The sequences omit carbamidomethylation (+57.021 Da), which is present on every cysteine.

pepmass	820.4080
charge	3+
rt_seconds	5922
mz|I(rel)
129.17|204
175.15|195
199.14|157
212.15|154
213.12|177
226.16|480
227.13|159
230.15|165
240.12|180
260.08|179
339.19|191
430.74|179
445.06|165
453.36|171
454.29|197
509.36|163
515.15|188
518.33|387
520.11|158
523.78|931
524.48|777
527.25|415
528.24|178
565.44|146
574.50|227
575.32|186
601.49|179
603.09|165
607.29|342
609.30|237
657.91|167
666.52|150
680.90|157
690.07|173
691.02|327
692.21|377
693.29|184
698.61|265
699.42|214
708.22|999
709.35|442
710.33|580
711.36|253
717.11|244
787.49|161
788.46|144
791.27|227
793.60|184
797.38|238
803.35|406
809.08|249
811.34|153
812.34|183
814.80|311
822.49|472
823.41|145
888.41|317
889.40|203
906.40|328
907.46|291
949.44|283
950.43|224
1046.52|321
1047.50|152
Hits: {"EQTLHTPVM[+15.9949]MQTPQLTSTIMR": "80%", "EQTLHTPVMM[+15.9949]QTPQLTSTIMR": "20%"}
Interpreted peaks for the first candidate: 708.22 [y6], 523.78 [y9^2], 710.33 [b6], 709.35 [y6 M+1], 527.25 [b9^2], 803.35 [y7-H2O], 607.29 [y5], 906.40 [b8], 1046.52 [y9], 888.41 [b8-H2O], 949.44 [y8], 711.36 [b6 M+1], 609.30 [b5], 574.50 [y10^2], 175.15 [y1], 240.12 [b2-H2O], 230.15 [a2], 520.11 [y4], 1047.50 [y9 M+1], 565.44 [y10-H2O^2]

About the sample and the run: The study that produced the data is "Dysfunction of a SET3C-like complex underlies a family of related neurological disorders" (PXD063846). The sample derives from Mus musculus. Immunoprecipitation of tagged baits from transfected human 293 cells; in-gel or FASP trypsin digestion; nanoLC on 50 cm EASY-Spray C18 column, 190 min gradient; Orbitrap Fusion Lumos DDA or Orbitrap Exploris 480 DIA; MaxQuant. The sample: material: cells; treatment: bait: wild-type EGFP-ANKRD11. Protease: trypsin. Fragmentation = HCD. Low-resolution MS/MS; allow 0.5 m/z on fragment masses.